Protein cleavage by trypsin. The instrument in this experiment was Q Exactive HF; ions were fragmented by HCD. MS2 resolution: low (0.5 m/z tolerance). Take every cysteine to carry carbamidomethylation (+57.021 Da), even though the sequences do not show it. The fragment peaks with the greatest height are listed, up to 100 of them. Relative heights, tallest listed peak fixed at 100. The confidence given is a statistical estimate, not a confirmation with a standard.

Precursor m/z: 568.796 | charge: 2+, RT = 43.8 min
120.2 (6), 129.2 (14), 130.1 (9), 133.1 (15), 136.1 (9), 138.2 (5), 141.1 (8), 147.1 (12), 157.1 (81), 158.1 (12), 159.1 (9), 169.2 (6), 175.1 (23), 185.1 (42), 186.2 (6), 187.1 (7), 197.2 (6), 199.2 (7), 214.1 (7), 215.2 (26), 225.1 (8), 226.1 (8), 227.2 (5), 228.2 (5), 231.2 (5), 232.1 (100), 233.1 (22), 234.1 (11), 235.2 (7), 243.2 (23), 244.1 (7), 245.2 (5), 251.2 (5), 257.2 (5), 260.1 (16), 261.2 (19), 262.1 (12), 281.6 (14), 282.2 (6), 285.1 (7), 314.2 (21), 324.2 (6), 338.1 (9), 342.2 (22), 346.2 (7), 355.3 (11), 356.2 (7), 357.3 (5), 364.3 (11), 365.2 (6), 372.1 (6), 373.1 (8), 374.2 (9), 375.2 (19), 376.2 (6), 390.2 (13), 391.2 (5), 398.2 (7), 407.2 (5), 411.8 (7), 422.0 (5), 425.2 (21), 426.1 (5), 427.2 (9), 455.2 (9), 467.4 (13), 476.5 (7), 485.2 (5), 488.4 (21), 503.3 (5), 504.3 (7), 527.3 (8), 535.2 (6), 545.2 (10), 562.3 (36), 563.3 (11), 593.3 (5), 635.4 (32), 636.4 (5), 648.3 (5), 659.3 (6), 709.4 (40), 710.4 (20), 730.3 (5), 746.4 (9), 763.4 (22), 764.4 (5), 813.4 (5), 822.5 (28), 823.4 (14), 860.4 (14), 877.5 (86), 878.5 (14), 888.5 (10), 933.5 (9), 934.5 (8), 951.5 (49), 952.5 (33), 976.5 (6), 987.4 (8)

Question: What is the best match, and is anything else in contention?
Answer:
1) CVNQFIISR (99%)

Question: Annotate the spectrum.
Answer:
y1 175.1
y2 262.1
y3 375.2
y4 488.4
y5 635.4
y6 763.4
y7 877.5
y8 976.5
b2 260.1
b3 374.2
y1-H2O 157.1
y6-NH3 746.4
y7-NH3 860.4
b4-NH3 485.2
a1 133.1
a2 232.1
a3 346.2
y3 iso1 376.2
y5 iso1 636.4
y6 iso1 764.4
y7 iso1 878.5

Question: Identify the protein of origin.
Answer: Transportin-1 (TNPO1, Q92973), residues 205 to 213.